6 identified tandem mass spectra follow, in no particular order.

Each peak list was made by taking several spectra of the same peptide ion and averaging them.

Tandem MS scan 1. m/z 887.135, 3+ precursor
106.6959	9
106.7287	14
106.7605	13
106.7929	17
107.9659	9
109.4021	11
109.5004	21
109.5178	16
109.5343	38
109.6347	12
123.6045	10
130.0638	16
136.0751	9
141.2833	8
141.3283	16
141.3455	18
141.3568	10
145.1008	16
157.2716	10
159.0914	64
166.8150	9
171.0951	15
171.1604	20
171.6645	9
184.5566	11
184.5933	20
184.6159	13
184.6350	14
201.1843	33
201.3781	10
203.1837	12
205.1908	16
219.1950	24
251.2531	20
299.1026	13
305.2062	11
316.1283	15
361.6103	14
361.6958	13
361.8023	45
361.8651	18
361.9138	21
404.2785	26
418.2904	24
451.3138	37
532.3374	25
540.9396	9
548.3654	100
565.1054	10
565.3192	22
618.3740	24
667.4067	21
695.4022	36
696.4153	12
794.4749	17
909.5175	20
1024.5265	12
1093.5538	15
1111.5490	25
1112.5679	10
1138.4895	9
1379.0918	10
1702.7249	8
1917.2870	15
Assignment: [+304.2054]-LNYVDDSIWEADC[+57.0215]LIPK[+304.2054]
Est. probability: 0.99
Mods: an iTRAQ 8-plex tag on the N-terminus, carbamidomethylation on C13 and an iTRAQ 8-plex tag on K17
Bond coverage: 9 of 16
Interpreted peaks: 548.3654 -> y2, 159.0914 -> imm W, 451.3138 -> y1, 695.4022 -> b3, 1111.5490 -> b7, 532.3374 -> b2, 418.2904 -> b1, 667.4067 -> a3, 909.5175 -> b5, 794.4749 -> b4, 1093.5538 -> b7-H2O, 696.4153 -> b3 M+1, 1024.5265 -> b6, 305.2062 -> tag ion, 1112.5679 -> y16-H2O 2+, 136.0751 -> imm Y

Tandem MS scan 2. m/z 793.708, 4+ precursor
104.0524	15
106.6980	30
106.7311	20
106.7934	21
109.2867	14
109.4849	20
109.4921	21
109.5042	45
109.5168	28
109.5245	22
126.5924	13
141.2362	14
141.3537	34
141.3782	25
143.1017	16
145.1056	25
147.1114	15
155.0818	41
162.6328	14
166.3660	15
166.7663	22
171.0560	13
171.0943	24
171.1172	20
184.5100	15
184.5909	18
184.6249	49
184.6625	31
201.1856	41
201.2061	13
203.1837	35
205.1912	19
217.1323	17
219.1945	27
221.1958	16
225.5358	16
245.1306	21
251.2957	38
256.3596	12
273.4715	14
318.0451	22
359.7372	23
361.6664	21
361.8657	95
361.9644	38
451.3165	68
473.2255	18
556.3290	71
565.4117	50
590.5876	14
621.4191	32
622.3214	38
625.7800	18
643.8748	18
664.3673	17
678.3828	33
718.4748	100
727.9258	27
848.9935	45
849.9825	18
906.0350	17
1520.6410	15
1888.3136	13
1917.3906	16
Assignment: [+304.2054]-TTDGK[+304.2054]PFVELLMEN[+0.9840]GVIPGIK[+304.2054]
Est. probability: 0.90
Mods: an iTRAQ 8-plex tag on the N-terminus, an iTRAQ 8-plex tag on K5, deamidation on N14 and an iTRAQ 8-plex tag on K21
Bond coverage: 8 of 20
Interpreted peaks: 718.4748 -> y4, 556.3290 -> b5 2+, 451.3165 -> y1, 848.9935 -> b10 2+, 622.3214 -> b3, 678.3828 -> b7 2+, 621.4191 -> y3, 727.9258 -> b8 2+, 359.7372 -> y4 2+, 104.0524 -> imm M

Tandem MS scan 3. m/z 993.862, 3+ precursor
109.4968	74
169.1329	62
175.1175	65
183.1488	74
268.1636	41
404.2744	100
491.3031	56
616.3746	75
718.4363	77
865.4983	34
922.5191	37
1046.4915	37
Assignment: [+304.2054]-VSAVGFGASPLGSVFGPVAEDDAVATVR
Est. probability: 0.90
Mods: an iTRAQ 8-plex tag on the N-terminus
Bond coverage: 8 of 27
Interpreted peaks: 404.2744 -> b1, 718.4363 -> b5, 616.3746 -> y6, 175.1175 -> y1, 491.3031 -> b2, 268.1636 -> internal PLG, 922.5191 -> b7, 1046.4915 -> y10, 865.4983 -> b6

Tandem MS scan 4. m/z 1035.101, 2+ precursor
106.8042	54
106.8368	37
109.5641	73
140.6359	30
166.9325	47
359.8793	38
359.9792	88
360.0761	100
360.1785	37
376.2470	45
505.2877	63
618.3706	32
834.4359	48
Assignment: [+304.2054]-AEISELITQLESK[+304.2054]
Est. probability: 0.90
Mods: an iTRAQ 8-plex tag on the N-terminus and an iTRAQ 8-plex tag on K13
Bond coverage: 4 of 12
Interpreted peaks: 505.2877 -> b2, 834.4359 -> b5, 376.2470 -> b1, 618.3706 -> b3

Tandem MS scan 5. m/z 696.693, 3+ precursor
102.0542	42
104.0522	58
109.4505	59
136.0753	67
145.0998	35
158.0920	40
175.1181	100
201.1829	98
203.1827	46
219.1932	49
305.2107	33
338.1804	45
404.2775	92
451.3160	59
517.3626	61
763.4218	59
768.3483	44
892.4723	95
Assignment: [+304.2054]-VLMDEMAIIATEEYR
Est. probability: 0.99
Mods: an iTRAQ 8-plex tag on the N-terminus
Bond coverage: 7 of 14
Interpreted peaks: 175.1181 -> y1, 892.4723 -> b5, 404.2775 -> b1, 136.0753 -> imm Y, 517.3626 -> b2, 763.4218 -> b4, 104.0522 -> imm M, 338.1804 -> y2, 768.3483 -> y6, 102.0542 -> imm E, 158.0920 -> y1-NH3, 305.2107 -> tag ion

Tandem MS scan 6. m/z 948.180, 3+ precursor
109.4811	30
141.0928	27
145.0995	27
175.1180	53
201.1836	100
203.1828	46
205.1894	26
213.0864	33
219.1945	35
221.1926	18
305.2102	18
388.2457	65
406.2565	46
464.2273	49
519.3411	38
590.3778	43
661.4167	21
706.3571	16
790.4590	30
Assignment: [+304.2054]-TIAAEK[+304.2054]LPDLNC[+57.0215]TTIESAMR
Est. probability: 0.90
Mods: an iTRAQ 8-plex tag on the N-terminus, an iTRAQ 8-plex tag on K6 and carbamidomethylation on C12
Bond coverage: 8 of 19
Interpreted peaks: 175.1180 -> y1, 464.2273 -> y4, 406.2565 -> b1, 590.3778 -> b3, 519.3411 -> b2, 213.0864 -> internal PD, 790.4590 -> b5, 661.4167 -> b4, 305.2102 -> tag ion, 706.3571 -> y6

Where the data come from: Sample from Arabidopsis thaliana. Tandem mass spectra were obtained by HCD.